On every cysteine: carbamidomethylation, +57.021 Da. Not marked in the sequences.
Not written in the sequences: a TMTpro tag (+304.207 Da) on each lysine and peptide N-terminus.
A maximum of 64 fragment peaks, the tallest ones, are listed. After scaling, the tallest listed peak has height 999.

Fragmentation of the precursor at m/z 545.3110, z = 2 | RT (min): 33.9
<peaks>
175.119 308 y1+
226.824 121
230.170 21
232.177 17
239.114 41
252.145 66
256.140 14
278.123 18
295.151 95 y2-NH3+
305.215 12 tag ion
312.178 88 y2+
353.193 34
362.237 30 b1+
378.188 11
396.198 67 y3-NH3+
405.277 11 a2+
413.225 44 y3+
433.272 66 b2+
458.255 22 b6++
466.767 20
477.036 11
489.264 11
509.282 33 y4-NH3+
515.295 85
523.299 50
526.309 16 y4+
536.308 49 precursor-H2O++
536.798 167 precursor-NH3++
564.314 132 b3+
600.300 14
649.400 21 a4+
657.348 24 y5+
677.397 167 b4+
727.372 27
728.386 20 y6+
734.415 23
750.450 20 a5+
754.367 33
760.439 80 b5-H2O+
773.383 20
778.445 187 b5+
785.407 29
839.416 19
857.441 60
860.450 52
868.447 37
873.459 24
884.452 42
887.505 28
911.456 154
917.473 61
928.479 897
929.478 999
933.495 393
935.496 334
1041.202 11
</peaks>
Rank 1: GAMLTHR
Confidence in the match: very high, 99%
Precursor error: -1.0 ppm; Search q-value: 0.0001; Protein match: Long-chain-fatty-acid--CoA ligase (fadD, Q6MM42); Protein positions: 223-229; Order not fixed by the main ion series: none

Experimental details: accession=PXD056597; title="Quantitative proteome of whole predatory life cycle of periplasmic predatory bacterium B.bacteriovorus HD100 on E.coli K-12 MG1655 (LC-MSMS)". Sample species: Bdellovibrio bacteriovorus HD100. Sample details: strain: HD100 and K-12 MG1655; material: cell pellet; genotype: wild type; medium: Ca/HEPES buffer. Enzyme: trypsin. Instrument used: Orbitrap Fusion Lumos.